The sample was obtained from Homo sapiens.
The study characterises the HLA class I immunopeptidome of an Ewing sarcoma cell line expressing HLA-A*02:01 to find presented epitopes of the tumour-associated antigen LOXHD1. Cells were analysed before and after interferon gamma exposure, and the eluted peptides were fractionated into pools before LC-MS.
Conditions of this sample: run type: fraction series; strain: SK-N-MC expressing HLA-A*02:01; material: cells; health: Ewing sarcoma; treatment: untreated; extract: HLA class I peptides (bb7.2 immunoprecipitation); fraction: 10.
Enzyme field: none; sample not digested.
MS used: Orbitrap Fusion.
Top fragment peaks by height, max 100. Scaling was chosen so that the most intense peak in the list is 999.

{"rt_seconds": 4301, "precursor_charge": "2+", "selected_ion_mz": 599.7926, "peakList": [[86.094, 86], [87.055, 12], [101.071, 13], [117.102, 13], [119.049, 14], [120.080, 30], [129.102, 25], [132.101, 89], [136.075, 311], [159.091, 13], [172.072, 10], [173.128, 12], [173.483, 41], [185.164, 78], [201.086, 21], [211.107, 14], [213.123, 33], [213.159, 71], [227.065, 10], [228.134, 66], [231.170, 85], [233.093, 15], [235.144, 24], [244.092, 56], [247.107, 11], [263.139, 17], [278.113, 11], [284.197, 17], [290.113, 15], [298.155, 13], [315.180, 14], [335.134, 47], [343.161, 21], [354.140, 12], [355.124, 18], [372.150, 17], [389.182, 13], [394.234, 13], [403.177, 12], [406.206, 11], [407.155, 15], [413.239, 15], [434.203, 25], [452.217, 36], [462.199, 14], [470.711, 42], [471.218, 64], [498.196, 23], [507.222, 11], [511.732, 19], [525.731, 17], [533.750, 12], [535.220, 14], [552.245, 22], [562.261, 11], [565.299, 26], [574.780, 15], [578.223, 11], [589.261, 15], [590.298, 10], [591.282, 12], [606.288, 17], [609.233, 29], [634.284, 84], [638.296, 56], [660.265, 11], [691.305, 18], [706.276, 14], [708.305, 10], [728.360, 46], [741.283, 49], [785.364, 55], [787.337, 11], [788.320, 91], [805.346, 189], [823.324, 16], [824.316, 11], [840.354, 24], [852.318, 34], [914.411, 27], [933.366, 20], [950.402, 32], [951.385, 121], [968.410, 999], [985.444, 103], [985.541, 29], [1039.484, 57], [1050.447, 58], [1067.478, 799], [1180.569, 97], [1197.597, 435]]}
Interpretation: VQDQYGNYVI (near certain)
Modifications: none | Elemental formula: C54H79N13O18 | Error: +3.4 ppm | Intensity explained: 68% | Bonds covered: 8 of 9 | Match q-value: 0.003 | Measured neutral mass: 1197.571 Da | Stretches of unproven order: V1-Q2
Annotated peaks:
132.101 y1
231.170 y2
394.234 y3
565.299 y5
728.360 y6
228.134 b2
343.161 b3
471.218 b4
634.284 b5
691.305 b6
805.346 b7
968.410 b8
1067.478 b9
213.159 y2-H2O
211.107 b2-NH3
787.337 b7-H2O
788.320 b7-NH3
950.402 b8-H2O
951.385 b8-NH3
1050.447 b9-NH3
606.288 a5
1039.484 a9
591.282 precursor-NH3(2+)
172.072 internal GN
235.144 internal YV-CO
244.092 internal QD
263.139 internal YV
278.113 internal NY
335.134 internal YGN
372.150 internal QDQ
407.155 internal DQY
434.203 internal GNYV
498.196 internal YGNY
86.094 immonium L/I
87.055 immonium N
101.071 immonium Q
136.075 immonium Y